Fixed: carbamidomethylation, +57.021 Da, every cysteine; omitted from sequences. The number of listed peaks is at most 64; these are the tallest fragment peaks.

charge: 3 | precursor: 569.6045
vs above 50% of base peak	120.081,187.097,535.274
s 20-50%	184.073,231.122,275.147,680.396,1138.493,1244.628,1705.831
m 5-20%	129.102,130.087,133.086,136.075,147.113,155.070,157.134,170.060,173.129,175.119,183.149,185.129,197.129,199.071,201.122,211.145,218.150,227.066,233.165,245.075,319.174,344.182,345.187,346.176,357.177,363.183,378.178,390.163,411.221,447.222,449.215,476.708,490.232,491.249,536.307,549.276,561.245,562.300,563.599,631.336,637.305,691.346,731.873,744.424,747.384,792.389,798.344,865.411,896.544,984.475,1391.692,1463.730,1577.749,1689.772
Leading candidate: unidentified
Measured neutral mass: 1705.792 Da

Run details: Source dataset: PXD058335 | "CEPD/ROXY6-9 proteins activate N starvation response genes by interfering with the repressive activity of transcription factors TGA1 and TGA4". Sample species: Arabidopsis thaliana. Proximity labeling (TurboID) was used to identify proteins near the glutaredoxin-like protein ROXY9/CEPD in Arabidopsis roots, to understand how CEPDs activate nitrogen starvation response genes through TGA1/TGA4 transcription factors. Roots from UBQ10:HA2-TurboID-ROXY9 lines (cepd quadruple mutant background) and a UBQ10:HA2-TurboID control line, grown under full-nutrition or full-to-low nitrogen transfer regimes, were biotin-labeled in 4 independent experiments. Roots labeled with 150 µM biotin for 1 h; streptavidin bead enrichment of biotinylated proteins, SDS-PAGE in-gel trypsin digest, C18 StageTip cleanup; nanoLC-MS/MS on Q Exactive HF, DDA top10 HCD. Protein cleavage by trypsin. Data were collected on Q Exactive HF. The peak lists were processed by MaxQuant, which moves fragments of known charge to their 1+ m/z.